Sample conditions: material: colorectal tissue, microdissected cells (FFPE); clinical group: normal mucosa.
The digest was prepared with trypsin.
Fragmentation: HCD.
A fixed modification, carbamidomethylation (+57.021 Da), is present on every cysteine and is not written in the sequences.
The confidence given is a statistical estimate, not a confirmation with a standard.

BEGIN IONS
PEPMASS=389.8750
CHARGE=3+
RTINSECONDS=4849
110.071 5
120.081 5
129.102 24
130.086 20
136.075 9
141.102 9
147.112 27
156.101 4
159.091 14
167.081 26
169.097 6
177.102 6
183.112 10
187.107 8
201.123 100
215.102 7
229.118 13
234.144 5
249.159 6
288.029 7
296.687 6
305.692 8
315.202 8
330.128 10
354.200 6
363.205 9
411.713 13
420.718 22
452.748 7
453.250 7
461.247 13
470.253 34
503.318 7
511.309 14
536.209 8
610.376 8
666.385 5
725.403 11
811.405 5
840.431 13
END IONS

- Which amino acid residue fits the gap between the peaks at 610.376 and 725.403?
  The gap amounts to 115.027; the matching residue is aspartate (D) at residue mass 115.027.

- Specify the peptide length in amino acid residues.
  Its length is 10 residues.

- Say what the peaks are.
  147.112 (y1), 511.309 (y4), 610.376 (y5), 305.692 (y5 2+), 725.403 (y6), 363.205 (y6 2+), 840.431 (y7), 420.718 (y7 2+), 470.253 (y8 2+), 229.118 (b2), 129.102 (y1-H2O), 130.086 (y1-NH3), 354.200 (y6-H2O 2+), 411.713 (y7-H2O 2+), 461.247 (y8-H2O 2+), 201.123 (a2), 187.107 (int VD-CO), 215.102 (int VD), 330.128 (int VDD), 110.071 (H immonium)

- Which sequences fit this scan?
  DLVDDVARHK
Posterior probability: 99%